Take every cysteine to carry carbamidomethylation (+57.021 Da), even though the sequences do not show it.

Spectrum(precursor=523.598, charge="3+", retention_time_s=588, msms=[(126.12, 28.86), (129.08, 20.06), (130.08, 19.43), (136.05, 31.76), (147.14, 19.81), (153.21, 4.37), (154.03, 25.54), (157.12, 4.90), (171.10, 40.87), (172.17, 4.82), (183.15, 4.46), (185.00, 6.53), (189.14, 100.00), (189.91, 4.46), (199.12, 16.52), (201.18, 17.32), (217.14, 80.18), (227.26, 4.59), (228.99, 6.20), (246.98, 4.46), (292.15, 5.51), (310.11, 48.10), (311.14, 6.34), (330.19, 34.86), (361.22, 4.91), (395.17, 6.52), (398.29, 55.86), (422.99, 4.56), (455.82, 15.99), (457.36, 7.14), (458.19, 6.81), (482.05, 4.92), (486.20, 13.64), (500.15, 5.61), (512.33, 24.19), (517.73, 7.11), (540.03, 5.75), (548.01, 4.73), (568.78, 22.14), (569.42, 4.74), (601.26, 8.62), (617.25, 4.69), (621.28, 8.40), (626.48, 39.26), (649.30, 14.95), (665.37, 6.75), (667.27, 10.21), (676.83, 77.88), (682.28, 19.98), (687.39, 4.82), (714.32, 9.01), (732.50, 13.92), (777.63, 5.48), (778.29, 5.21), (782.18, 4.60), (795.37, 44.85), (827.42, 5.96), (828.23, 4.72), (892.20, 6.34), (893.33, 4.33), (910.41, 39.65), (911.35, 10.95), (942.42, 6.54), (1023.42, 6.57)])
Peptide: SETDLLDIRSEYK
Reliability: secure, 99%
PTMs: none
Chemical formula: C67H109N17O26
Theoretical neutral mass: 1567.7730 Da
Matched intensity: 68%
Fragment ions:
  147.14 y1
  310.11 y2
  682.28 y5
  795.37 y6
  398.29 y6(2+)
  910.41 y7
  455.82 y7(2+)
  1023.42 y8
  512.33 y8(2+)
  568.78 y9(2+)
  626.48 y10(2+)
  676.83 y11(2+)
  330.19 b6(2+)
  129.08 y1-H2O
  292.15 y2-H2O
  665.37 y5-NH3
  732.50 y12-H2O(2+)
  199.12 b2-H2O
  621.28 b11-H2O(2+)
  189.14 a2
  217.14 b2 or b4(2+)
  136.05 Y immonium
  911.35 y7 iso1

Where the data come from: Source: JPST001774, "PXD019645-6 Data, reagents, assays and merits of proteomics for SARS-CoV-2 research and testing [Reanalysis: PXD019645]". Digestion: trypsin. Acquired on Orbitrap Fusion Lumos. Low-resolution MS/MS; allow 0.5 m/z on fragment masses.